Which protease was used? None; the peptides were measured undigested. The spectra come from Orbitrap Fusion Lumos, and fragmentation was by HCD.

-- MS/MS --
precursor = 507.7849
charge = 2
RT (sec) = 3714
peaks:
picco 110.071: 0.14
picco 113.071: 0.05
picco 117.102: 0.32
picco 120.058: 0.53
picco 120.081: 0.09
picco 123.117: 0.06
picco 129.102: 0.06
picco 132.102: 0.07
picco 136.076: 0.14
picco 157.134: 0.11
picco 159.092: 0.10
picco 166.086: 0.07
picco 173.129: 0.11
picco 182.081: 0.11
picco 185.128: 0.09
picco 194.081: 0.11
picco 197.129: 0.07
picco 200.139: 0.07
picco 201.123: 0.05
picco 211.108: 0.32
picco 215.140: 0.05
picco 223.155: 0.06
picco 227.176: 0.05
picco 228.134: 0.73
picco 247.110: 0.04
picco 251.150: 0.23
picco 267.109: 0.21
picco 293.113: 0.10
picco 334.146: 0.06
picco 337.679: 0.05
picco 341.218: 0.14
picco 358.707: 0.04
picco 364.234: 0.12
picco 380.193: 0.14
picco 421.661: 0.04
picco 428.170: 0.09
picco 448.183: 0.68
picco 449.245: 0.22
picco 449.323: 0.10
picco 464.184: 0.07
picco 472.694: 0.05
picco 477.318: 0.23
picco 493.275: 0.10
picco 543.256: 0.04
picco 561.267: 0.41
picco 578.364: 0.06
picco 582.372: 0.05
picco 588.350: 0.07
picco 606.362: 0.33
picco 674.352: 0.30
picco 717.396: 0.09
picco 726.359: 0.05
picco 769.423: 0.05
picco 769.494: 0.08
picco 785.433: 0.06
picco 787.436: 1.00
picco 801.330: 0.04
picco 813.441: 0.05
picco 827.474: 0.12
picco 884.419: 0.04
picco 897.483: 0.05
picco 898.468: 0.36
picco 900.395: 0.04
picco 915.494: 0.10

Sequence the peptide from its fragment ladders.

The precursor ion (m/z 507.7849, charge 2+) has a neutral mass of 1013.555 Da.

y ions, from the C-terminus, starting at water plus a proton (19.018):
y1 182.081: +163.063 = Y
y3 448.183: +266.102 = a mass that would fit E + H
y4 561.267: +113.084 = L/I
y5 674.352: +113.085 = L/I
y6 787.436: +113.084 = L/I
y7 915.494: +128.058 = Q
Delta (MH+ - last y): 99.07 = V

Reading from the N-terminal end, the b series starts at a proton (1.007):
b2 228.134: +227.127 = a mass that would fit A + R, or L/I + N, or Q + V
b3 341.218: +113.084 = L/I

That gives VQLLL[266.102 Da]Y; these steps do not settle the rest. Any L could be I.

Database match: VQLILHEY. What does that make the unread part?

266.102: HE, 266.102 by calculation
Whole peptide: calculated 1013.555 Da, measured 1013.555.

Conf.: very high
Explained peaks: y6 at 787.436; b2 at 228.134; y3 at 448.183; y4 at 561.267; y7-NH3 at 898.468; b2-NH3 at 211.108; y5 at 674.352; internal-LILH at 477.318; internal-LH at 251.150; y7-H2O++ at 449.245; internal-HE at 267.109; imm Y at 136.076; b3 at 341.218; internal-LHE at 380.193; imm H at 110.071; internal-ILH at 364.234; y1 at 182.081; internal-ILHE at 493.275; y2-H2O at 293.113; y7 at 915.494; a2 at 200.139; internal-LH-CO at 223.155; y6-H2O at 769.423; internal-LI at 227.176; y5++ at 337.679; y7-H2O at 897.483; y4-H2O at 543.256